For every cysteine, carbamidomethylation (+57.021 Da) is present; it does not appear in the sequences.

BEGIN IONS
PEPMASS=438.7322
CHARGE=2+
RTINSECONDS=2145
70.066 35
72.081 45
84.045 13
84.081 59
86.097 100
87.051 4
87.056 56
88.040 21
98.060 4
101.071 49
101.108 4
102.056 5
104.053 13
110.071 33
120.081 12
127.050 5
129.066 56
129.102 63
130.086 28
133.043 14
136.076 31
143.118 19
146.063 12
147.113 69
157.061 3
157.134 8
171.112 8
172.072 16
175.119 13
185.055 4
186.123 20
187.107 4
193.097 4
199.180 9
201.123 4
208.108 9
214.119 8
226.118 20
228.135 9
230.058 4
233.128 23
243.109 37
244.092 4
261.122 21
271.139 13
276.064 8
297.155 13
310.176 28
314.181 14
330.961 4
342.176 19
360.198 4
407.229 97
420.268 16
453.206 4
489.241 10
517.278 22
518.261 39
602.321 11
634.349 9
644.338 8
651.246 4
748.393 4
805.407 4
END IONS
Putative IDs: {"AGNVQPYK": "confident"}
Mods: none
Chemical formula: C39H61N11O12
Theoretical neutral mass: 875.4501 Da
Precursor mass error: -0.3 ppm
Explained intensity: 70%
Bonds covered: 6 of 7
Annotated peaks:
- imm. P, 70.066
- imm. V, 72.081
- imm. Q-NH3, 84.045
- imm. K-NH3, 84.081
- imm. N, 87.056
- a2+, 101.071
- imm. K, 101.108
- b2+, 129.066
- y1-H2O+, 129.102
- y1-NH3+, 130.086
- imm. Y, 136.076
- y1+, 147.113
- int GN, 172.072
- int NV-CO, 186.123
- int NV, 214.119
- int QP, 226.118
- int VQ, 228.135
- int PY-CO, 233.128
- b3+, 243.109
- int PY, 261.122
- int GNV, 271.139
- y2+, 310.176
- a4+, 314.181
- b4+, 342.176
- y3+, 407.229
- b5-NH3+, 453.206
- y4-H2O+, 517.278
- y4-NH3+, 518.261
- y5+, 634.349
- y6+, 748.393

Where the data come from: The biological material was derived from Glycine max. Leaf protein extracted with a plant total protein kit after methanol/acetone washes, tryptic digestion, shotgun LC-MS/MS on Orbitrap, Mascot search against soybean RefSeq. The sample: material: leaf; setting: growth chamber, vermiculite; time: 28 days after planting. The enzyme used for digestion was trypsin. Instrument | Q Exactive HF.